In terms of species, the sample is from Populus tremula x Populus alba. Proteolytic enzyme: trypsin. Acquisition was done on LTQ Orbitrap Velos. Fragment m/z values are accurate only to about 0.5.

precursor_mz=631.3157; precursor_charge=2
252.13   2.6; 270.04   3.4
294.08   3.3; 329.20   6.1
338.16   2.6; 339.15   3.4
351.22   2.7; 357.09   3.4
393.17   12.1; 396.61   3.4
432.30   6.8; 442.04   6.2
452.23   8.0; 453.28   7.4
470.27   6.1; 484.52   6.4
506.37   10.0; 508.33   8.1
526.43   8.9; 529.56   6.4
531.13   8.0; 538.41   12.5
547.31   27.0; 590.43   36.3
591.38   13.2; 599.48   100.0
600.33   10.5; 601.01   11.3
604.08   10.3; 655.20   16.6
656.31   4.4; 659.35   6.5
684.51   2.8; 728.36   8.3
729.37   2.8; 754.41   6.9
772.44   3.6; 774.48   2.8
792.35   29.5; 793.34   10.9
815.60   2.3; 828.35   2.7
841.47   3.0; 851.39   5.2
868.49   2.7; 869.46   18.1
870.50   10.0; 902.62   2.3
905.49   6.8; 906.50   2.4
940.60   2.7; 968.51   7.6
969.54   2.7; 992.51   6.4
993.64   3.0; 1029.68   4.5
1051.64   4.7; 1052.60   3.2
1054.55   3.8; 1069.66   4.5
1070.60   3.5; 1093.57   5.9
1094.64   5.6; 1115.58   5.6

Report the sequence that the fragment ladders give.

Precursor at m/z 631.3157 and 2+, hence neutral mass 1260.617 Da.

y-ion ladder, read starting at the C-terminus, from H2O plus a proton (19.018):
y2 294.08: +275.06 = a gap that fits C(+57.02) + D, or F + K/Q, or K/Q + M(+15.99) (order open)
y3 393.17: +99.09 = V
y4 508.33: +115.16 = D
y5 655.20: +146.87 = F
y6 792.35: +137.15 = H
y7 905.49: +113.14 = L/I
y8 992.51: +87.02 = S
y9 1093.57: +101.06 = T
Subtract the last y ion from the whole peptide (MH+): 168.05 = a gap that fits A + P (order open)

b series | from N-terminus | start H+ (1.007):
b ion 470.27: +469.26 = a gap, left open
b ion 754.41: +284.14 = a gap that fits F + H, or H + M(+15.99), or K/Q + R (order open)
b ion 869.46: +115.05 = D
b ion 968.51: +99.05 = V
b ion 1115.58: +147.07 = tentatively F, or M(+15.99)
Step from the final b ion to the whole peptide (MH+ - H2O): 128.03 = K/Q

Partial sequence: [168.05 Da]TSLHFDV[147.07 Da](K/Q). Each L may be isoleucine.

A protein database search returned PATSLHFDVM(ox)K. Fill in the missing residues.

168.05: PA, 168.090 by calculation
147.07: M(ox), 147.035 by calculation
The peptide's calculated mass is 1260.617 Da.

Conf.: near certain, 99%
Assigned peaks: b3-H2O = 252.13 | y2 = 294.08 | a4 = 329.20 | b4-H2O = 339.15 | y3 = 393.17 | b5-H2O = 452.23 | b5 = 470.27 | y4 = 508.33 | y9-H2O^2 = 538.41 | y9^2 = 547.31 | y5 = 655.20 | y5 13C = 656.31 | b7 = 754.41 | y6-H2O = 774.48 | y6 = 792.35 | y6 13C = 793.34 | a8 = 841.47 | b8-H2O = 851.39 | b8 = 869.46 | b8 13C = 870.50 | y7 = 905.49 | y7 13C = 906.50 | b9 = 968.51 | b9 13C = 969.54 | y8 = 992.51 | y8 13C = 993.64 | y9 = 1093.57 | b10 = 1115.58